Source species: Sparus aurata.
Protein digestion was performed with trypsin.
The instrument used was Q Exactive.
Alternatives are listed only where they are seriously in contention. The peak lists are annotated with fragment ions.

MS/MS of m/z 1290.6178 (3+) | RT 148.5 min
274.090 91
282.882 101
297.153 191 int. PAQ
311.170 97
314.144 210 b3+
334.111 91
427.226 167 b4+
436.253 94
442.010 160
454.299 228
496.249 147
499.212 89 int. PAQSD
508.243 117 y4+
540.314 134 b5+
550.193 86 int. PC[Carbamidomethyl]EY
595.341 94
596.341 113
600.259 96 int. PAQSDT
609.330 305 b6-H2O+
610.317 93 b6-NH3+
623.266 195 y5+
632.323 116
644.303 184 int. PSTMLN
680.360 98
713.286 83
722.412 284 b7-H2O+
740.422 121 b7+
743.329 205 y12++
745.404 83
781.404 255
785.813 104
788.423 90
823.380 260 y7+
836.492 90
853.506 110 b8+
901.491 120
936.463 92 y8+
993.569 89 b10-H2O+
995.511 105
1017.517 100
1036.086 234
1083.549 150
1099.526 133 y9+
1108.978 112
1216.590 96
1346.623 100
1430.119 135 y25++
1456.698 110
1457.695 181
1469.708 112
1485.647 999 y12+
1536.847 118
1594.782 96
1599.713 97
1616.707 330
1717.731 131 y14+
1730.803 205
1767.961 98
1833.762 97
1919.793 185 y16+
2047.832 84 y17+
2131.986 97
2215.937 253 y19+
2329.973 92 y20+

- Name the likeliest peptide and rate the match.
  * NAQLLSLISAPSTMLNPAQSDTMPC[Carbamidomethyl]EYLSLDTMEK (high, 99%)

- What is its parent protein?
  Nck-associated protein 1 (NCKAP1, A0A671VT59), residues 232 to 266.